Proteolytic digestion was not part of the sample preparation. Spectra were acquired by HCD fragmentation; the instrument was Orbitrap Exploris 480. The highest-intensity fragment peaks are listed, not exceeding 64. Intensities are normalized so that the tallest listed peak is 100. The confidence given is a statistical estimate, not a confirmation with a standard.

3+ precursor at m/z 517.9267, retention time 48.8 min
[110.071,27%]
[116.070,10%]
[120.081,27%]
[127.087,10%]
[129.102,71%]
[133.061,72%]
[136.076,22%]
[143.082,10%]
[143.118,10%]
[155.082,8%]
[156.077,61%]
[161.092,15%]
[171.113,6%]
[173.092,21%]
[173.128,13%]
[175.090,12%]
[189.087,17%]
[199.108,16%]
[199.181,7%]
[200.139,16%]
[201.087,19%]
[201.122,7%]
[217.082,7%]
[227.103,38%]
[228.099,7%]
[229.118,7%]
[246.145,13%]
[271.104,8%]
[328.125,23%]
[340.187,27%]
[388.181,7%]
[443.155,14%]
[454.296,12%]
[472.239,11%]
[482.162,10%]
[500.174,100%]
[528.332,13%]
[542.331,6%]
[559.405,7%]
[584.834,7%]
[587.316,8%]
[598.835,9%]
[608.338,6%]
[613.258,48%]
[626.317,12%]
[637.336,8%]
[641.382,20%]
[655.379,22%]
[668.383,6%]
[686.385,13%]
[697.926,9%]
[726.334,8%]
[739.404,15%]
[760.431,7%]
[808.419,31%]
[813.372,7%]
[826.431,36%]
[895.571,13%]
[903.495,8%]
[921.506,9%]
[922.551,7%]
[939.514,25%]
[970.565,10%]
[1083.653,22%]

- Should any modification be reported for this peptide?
  No modification to report.

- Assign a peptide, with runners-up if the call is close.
  1. AEAKPELSLLGDGDH	secure, 99%

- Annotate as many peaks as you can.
  156.077 → y1
271.104 → y2
328.125 → y3
443.155 → y4
500.174 → y5
613.258 → y6
813.372 → y8
201.087 → b2
626.317 → b6
739.404 → b7
826.431 → b8
939.514 → b9
482.162 → y5-H2O
808.419 → b8-H2O
921.506 → b9-H2O
173.092 → a2
143.118 → int. LG-CO
171.113 → int. LG
173.128 → int. LS-CO
199.108 → int. PE-CO
200.139 → int. AK
201.122 → int. LS
227.103 → int. PE
340.187 → int. PEL
110.071 → H immonium

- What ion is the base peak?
  m/z 500.174 is labelled y5, which refers to the last 5 residues (GDGDH), charge 1+.

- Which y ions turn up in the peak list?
  y1, y2, y3, y4, y5, y6 and y8.

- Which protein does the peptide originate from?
  Isoamyl acetate-hydrolyzing esterase 1 homolog (IAH1, Q2TAA2, Homo sapiens), residues 234 to 248.